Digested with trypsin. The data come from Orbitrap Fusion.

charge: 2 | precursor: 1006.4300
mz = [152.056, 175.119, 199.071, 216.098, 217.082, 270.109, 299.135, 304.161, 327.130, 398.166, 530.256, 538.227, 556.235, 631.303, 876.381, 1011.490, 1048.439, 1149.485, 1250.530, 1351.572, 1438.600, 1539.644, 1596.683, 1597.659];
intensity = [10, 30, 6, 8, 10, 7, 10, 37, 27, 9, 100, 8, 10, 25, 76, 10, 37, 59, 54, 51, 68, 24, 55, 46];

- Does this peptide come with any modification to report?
  None to report.

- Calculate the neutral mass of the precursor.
  That works out to 2010.845 Da: (m/z − 1.00728) × 2.

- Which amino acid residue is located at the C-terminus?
  Residue: arginine (R).

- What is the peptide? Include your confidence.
  GASEAGTSTTTGDGGMTPEER
Certainty: near certain
Runners-up: none close

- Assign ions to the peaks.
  {"y(1)": 175.119, "SE-H2O internal": 199.071, "b(3)": 216.098, "SE internal": 217.082, "y(2)": 304.161, "b(4)-H2O": 327.130, "b(5)-H2O": 398.166, "y(4)": 530.256, "b(7)-H2O": 556.235, "y(5)": 631.303, "y(8)": 876.381, "y(10)": 1048.439, "y(11)": 1149.485, "b(15)": 1250.530, "y(13)": 1351.572, "y(14)": 1438.600, "y(15)": 1539.644, "y(16)": 1596.683}

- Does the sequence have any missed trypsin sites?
  The peptide contains none.

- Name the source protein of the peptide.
  Glutamate synthase family protein (SPO1574, Q5LT40, Ruegeria pomeroyi), residues 117 to 137.

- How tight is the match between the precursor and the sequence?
  m/z calculated: 1006.4291. Resulting error: +0.9 ppm.

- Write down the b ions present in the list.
  b3 and b15.